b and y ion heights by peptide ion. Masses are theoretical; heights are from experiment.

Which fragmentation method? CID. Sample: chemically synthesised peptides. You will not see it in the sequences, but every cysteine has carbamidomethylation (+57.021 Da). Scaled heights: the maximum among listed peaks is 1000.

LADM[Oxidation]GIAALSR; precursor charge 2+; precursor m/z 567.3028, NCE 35
175.119|40 <y1>; 185.128|50 <b2>; 262.151|260 <y2>; 300.155|80 <b3>; 375.235|300 <y3>; 417.729|40 <y8^2>;
446.272|370 <y4>; 447.191|190 <b4>; 475.242|520 <y9^2>; 504.212|120 <b5>; 510.761|160 <y10^2>; 517.309|1000 <y5>;
617.296|270 <b6>; 630.393|120 <y6>; 687.415|490 <y7>; 688.333|260 <b7>; 759.371|150 <b8>; 834.450|130 <y8>;
872.455|150 <b9>; 949.477|220 <y9>; 959.487|30 <b10>; 1020.514|40 <y10>

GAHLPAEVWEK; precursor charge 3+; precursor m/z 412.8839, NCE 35
129.066|20 <b2>; 147.113|40 <y1>; 231.621|40 <y3^2>; 238.634|30 <b5^2>; 266.125|20 <b3>; 274.153|260 <b6^2>;
276.155|70 <y2>; 281.155|290 <y4^2>; 338.674|340 <b7^2>; 345.676|30 <y5^2>; 379.209|160 <b4>; 381.195|10 <y6^2>;
388.208|390 <b8^2>; 429.721|30 <y7^2>; 462.235|880 <y3>; 476.262|20 <b5>; 481.248|40 <b9^2>; 486.263|20 <y8^2>;
545.769|50 <b10^2>; 547.299|1000 <b6>; 554.793|20 <y9^2>; 561.303|650 <y4>; 590.311|20 <y10^2>; 676.341|330 <b7>;
690.346|200 <y5>; 761.383|20 <y6>; 775.410|40 <b8>

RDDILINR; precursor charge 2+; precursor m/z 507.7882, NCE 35
175.119|208 <y1>; 272.135|292 <b2>; 289.162|62 <y2>; 387.162|917 <b3>; 402.246|62 <y3>; 515.330|104 <y4>;
613.330|271 <b5>; 628.414|1000 <y5>; 726.414|312 <b6>; 743.441|229 <y6>; 840.457|271 <b7>; 858.468|167 <y7>

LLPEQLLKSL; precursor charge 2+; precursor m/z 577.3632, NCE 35
219.134|90 <y2>; 227.175|50 <b2>; 347.229|80 <y3>; 453.271|20 <b4>; 460.313|30 <y4>; 464.279|1000 <y8^2>;
468.300|60 <b8^2>; 511.816|180 <b9^2>; 520.821|60 <y9^2>; 581.329|10 <b5>; 694.413|30 <b6>; 701.456|20 <y6>;
807.497|160 <b7>; 927.551|280 <y8>; 935.592|250 <b8>; 1022.624|40 <b9>

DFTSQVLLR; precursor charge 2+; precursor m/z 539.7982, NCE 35
175.119|229 <y1>; 263.103|314 <b2>; 288.203|543 <y2>; 364.150|257 <b3>; 401.287|400 <y3>; 408.751|628 <y7^2>;
451.182|57 <b4>; 482.285|114 <y8^2>; 500.355|371 <y4>; 579.241|114 <b5>; 628.414|229 <y5>; 678.309|200 <b6>;
715.446|514 <y6>; 791.393|428 <b7>; 816.494|1000 <y7>; 904.477|371 <b8>

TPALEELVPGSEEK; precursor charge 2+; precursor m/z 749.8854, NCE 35
270.145|30 <b3>; 383.229|40 <b4>; 492.230|20 <y4>; 494.253|30 <y9^2>; 512.271|50 <b5>; 549.251|50 <y5>;
558.775|20 <y10^2>; 641.314|80 <b6>; 646.304|1000 <y6>; 699.362|50 <y13^2>; 754.398|40 <b7>; 853.467|440 <b8>;
858.457|110 <y8>; 950.519|10 <b9>; 987.499|160 <y9>; 1116.542|180 <y10>; 1223.615|20 <b12>; 1229.626|50 <y11>;
1300.663|30 <y12>; 1352.658|10 <b13>

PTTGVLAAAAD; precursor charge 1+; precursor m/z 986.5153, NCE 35
456.245|80 <b5>; 531.277|40 <y6>; 569.329|200 <b6>; 640.366|280 <b7>; 687.367|10 <y8>; 711.404|580 <b8>;
782.441|990 <b9>; 788.415|30 <y9>; 853.478|1000 <b10>

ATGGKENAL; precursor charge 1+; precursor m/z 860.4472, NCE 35
287.135|20 <b4>; 415.230|120 <b5>; 544.273|250 <b6>; 574.320|60 <y5>; 631.341|90 <y6>; 658.315|350 <b7>;
688.362|380 <y7>; 729.353|1000 <b8>; 789.410|40 <y8>

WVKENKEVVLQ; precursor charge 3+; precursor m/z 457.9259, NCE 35
147.076|228 <y1>; 260.160|217 <y2>; 286.155|87 <b2>; 329.171|11 <b5^2>; 359.229|76 <y3>; 393.219|33 <b6^2>;
414.250|43 <b3>; 415.243|22 <y7^2>; 507.274|152 <b8^2>; 543.293|54 <b4>; 543.811|76 <y9^2>; 556.809|304 <b9^2>;
587.340|54 <y5>; 593.346|141 <y10^2>; 613.351|1000 <b10^2>; 657.336|33 <b5>; 785.430|11 <b6>

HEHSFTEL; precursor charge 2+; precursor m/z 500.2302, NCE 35
261.145|20 <y2>; 267.109|20 <b2>; 362.192|70 <y3>; 370.162|90 <b6^2>; 404.168|20 <b3>; 431.701|20 <y7^2>;
434.683|820 <b7^2>; 491.200|1000 <b4>; 638.268|90 <b5>; 733.352|30 <y6>; 739.316|80 <b6>; 868.358|40 <b7>

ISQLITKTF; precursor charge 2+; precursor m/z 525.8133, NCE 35
166.086|410 <y1>; 201.123|160 <b2>; 267.134|480 <y2>; 305.184|50 <y5^2>; 329.182|420 <b3>; 361.726|20 <y6^2>;
392.750|130 <b7^2>; 395.229|340 <y3>; 425.755|500 <y7^2>; 442.266|810 <b4>; 443.274|930 <b8^2>; 469.271|200 <y8^2>;
496.277|920 <y4>; 555.350|390 <b5>; 609.361|970 <y5>; 656.398|240 <b6>; 722.445|1000 <y6>; 784.493|550 <b7>;
850.503|310 <y7>; 885.540|770 <b8>; 937.535|210 <y8>

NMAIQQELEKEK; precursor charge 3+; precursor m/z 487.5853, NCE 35
246.091|120 <b2>; 317.128|50 <b3>; 430.212|10 <b4>; 452.243|20 <y7^2>; 516.272|70 <y8^2>; 572.814|450 <y9^2>;
608.333|1000 <y10^2>; 673.853|90 <y11^2>